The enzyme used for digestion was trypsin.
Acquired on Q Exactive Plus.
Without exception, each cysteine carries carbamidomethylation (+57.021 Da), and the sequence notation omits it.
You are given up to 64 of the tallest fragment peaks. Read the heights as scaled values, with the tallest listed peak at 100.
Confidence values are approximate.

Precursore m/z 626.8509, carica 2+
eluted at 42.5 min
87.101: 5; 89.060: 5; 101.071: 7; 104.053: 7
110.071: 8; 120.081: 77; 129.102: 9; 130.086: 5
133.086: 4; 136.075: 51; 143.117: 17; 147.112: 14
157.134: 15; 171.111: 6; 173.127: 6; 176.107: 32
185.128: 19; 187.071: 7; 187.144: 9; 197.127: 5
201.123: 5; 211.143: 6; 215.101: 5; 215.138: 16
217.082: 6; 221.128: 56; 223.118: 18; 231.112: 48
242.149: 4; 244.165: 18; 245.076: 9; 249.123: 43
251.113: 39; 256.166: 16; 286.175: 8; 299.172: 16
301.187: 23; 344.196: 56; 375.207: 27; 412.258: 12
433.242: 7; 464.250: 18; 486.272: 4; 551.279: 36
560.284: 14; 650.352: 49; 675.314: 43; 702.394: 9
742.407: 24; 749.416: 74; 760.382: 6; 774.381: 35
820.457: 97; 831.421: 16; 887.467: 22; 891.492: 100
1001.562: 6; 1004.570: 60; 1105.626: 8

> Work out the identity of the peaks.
{"147.11": "y1", "244.17": "y2", "301.19": "y3", "464.25": "y4", "551.28": "y5", "650.35": "y6", "749.42": "y7", "375.21": "y7++", "820.46": "y8", "891.49": "y9", "1004.57": "y10", "1105.63": "y11", "249.12": "b2", "433.24": "b4", "129.10": "y1-H2O", "130.09": "y1-NH3", "231.11": "b2-H2O", "344.20": "b3-H2O", "486.27": "b5-H2O", "221.13": "a2", "143.12": "int(AV-CO)", "157.13": "int(LA-CO)", "171.11": "int(AV)", "185.13": "int(LA)", "187.14": "int(TL-CO)", "197.13": "int(TL-H2O)", "215.14": "int(TL)", "242.15": "int(AAV)", "256.17": "int(LAA)", "286.18": "int(TLA)", "120.08": "immonium F", "136.08": "immonium Y"}

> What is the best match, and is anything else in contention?
FTLAAVVSYGPK, 99%

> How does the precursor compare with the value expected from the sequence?
We calculate m/z 626.8504, so the error is +0.7 ppm.